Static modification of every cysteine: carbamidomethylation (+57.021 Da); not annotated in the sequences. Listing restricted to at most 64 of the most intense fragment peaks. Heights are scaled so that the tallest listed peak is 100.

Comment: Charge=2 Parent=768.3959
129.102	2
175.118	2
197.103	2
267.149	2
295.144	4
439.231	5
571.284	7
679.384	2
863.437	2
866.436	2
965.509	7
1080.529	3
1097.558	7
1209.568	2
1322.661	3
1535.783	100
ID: GRLEDVVVNDTYR (99%)
Modifications: none; Chemical formula: C65H106N20O23; Precursor mass error: +2.1 ppm; Observed mass: 1534.777 Da; Order not fixed by the main ion series: G1-R2, V7-D10, T11-Y12
Fragment ions: 175.118 [y1], 197.103 [b2-17], 439.231 [y3], 571.284 [b5], 866.436 [y7], 965.509 [y8], 1080.529 [y9], 1097.558 [b10], 1209.568 [y10], 1322.661 [y11], 1535.783 [prec]

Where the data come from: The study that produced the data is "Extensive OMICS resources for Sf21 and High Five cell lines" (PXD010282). The study covers Spodoptera frugiperda and Trichoplusia ni. Sample details: strain: High Five; material: cells; extract: tryptic peptides, high pH reversed-phase prefractionated; method: MaxQuant Andromeda peak list, HCD FTMS. Digest: trypsin. The software merged each recognised isotope cluster into one peak at charge 1.